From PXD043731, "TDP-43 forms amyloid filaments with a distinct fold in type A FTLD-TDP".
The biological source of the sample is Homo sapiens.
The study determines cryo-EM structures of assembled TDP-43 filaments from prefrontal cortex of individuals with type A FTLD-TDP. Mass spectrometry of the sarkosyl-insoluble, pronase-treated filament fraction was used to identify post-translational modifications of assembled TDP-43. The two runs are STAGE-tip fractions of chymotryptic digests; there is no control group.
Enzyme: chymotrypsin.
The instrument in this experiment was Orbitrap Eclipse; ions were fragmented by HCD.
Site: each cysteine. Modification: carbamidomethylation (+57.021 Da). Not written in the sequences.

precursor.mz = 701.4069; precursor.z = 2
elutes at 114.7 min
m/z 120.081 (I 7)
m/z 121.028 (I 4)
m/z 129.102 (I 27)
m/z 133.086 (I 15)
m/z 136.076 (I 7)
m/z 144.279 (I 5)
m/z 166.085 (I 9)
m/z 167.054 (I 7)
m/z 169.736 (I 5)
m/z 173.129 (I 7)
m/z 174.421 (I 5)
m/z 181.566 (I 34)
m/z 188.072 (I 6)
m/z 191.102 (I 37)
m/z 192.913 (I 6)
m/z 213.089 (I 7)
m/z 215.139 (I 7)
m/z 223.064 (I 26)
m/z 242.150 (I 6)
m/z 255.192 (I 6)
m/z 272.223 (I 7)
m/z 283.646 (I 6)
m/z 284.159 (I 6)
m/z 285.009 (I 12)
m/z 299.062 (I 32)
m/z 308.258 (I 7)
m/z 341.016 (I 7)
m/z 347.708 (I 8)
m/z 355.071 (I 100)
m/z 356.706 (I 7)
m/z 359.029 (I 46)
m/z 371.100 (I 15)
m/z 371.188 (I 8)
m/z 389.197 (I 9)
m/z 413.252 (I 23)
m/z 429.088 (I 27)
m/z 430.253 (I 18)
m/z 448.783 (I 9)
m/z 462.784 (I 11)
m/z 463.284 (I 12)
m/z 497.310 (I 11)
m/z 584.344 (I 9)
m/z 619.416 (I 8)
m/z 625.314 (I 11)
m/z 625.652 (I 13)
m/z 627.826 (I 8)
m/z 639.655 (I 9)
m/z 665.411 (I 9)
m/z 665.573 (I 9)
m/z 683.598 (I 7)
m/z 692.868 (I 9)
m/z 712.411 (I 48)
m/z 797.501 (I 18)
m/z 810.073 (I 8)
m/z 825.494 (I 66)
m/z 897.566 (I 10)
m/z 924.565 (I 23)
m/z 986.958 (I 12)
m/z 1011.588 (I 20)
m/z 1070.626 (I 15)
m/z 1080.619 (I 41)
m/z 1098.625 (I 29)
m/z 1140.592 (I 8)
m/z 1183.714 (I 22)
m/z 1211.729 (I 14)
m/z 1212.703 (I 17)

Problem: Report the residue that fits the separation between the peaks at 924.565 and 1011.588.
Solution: The step is 87.023; serine (S) has residue mass 87.032 and matches it.

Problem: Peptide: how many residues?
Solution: 13 amino acid residues.

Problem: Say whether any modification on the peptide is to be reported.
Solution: No modifications to list.

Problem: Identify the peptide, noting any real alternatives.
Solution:
1. NRLISQIVSSITA (0.99)

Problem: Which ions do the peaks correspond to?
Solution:
- y2, 191.10
- b6-H2O++, 347.71
- b6++, 356.71
- b7++, 413.25
- b8++, 462.78
- b8++ iso1, 463.28
- b4, 497.31
- b5, 584.34
- b6, 712.41
- a7, 797.50
- b7, 825.49
- b8, 924.57
- b9, 1011.59
- a10, 1070.63
- b10-H2O, 1080.62
- b10, 1098.63
- a11, 1183.71
- b11, 1211.73

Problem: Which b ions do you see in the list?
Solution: b4, b5, b6, b7, b8, b9, b10 and b11.

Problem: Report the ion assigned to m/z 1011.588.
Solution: m/z: 1011.588 | Ion: b9 | Description: the first 9 residues (NRLISQIVS), charge 1+